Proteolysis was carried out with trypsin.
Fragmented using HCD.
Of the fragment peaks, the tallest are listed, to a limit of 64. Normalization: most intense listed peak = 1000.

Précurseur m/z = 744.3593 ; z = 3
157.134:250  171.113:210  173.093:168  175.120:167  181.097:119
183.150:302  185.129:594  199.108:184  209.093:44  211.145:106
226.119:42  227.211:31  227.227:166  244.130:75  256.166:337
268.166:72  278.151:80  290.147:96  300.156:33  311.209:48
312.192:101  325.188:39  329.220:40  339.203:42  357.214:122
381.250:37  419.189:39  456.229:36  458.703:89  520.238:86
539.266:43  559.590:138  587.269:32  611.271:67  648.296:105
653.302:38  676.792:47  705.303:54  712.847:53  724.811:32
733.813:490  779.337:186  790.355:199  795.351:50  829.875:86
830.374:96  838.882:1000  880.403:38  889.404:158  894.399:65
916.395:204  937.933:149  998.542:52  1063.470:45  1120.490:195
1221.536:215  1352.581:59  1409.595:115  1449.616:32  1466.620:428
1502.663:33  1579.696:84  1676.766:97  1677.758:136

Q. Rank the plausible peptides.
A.
1. LAATPTPIGGMTGFHMQTEDR (0.99)

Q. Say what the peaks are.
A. 175.120: y1+, 290.147: y2+, 419.189: y3+, 520.238: y4+, 648.296: y5+, 779.337: y6+, 916.395: y7+, 458.703: y7++, 1063.470: y8+, 1120.490: y9+, 1221.536: y10+, 611.271: y10++, 1352.581: y11+, 676.792: y11++, 1409.595: y12+, 705.303: y12++, 1466.620: y13+, 733.813: y13++, 1579.696: y14+, 790.355: y14++, 1676.766: y15+, 838.882: y15++, 889.404: y16++, 937.933: y17++, 185.129: b2+, 256.166: b3+, 357.214: b4+, 724.811: y13-H2O++, 829.875: y15-H2O++, 830.374: y15-NH3++, 880.403: y16-H2O++, 339.203: b4-H2O+, 157.134: a2+, 329.220: a4+, 171.113: IG internal, 173.093: AT internal, 181.097: TP-H2O internal, 183.150: PI-CO internal, 199.108: TP internal, 211.145: PI internal, 226.119: AAT-H2O internal, 244.130: AAT internal, 268.166: PIG internal, 300.156: TPT internal, 312.192: TPI internal, 325.188: PIGG internal, 456.229: PIGGM internal, 1677.758: y15+ isotope

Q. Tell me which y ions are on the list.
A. y1, y2, y3, y4, y5, y6, y7, y8, y9, y10, y11, y12, y13, y14, y15, y16 and y17.